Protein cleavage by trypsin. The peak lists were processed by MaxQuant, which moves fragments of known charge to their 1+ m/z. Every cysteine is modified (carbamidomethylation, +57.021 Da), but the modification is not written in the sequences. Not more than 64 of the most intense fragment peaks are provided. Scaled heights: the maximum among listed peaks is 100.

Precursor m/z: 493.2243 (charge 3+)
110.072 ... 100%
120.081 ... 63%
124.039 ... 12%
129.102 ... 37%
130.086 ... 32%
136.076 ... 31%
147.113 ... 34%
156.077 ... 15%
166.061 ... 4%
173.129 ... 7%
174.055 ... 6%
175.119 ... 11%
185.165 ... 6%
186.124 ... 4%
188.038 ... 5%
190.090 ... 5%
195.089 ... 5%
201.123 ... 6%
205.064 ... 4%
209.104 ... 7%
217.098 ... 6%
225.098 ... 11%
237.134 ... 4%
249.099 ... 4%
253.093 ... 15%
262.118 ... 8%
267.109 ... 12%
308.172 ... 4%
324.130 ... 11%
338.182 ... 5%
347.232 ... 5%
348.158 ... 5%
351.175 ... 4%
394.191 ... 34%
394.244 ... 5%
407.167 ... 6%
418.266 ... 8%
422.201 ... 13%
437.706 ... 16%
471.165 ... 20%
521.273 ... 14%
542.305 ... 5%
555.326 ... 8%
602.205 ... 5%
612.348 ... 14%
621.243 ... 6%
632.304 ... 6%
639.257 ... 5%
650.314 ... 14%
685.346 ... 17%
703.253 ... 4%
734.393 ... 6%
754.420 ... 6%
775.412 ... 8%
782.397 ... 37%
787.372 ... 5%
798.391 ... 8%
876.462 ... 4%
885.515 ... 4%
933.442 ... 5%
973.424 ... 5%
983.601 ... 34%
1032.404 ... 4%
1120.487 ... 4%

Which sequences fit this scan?
HDAM(ox)MTYGHASLK
Assignment confidence: fairly confident, 90%
Competing matches: HDAMM(ox)TYGHASLK (doubtful, 5%)
Localization is not certain.

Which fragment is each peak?
imm(H) (110.072) | y1-H2O (129.102) | y1-NH3 (130.086) | imm(Y) (136.076) | y1 (147.113) | y4-NH3²⁺ (201.123) | a2 (225.098) | b2 (253.093) | b3 (324.130) | y3 (347.232) | b4-CH4SO (407.167) | y4 (418.266) | b4 (471.165) | y5 (555.326) | b5 (602.205) | y6 (612.348) | b6-CH4SO (639.257) | b6 (703.253) | y7 (775.412) | y8 (876.462)

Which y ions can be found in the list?
y1, y3, y4, y5, y6, y7 and y8.

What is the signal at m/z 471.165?
The annotation at m/z 471.165 is b4, which stands for the first 4 residues (HDAM), charge 1+.

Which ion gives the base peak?
Identity of m/z 110.072: imm(H) - the immonium ion of histidine.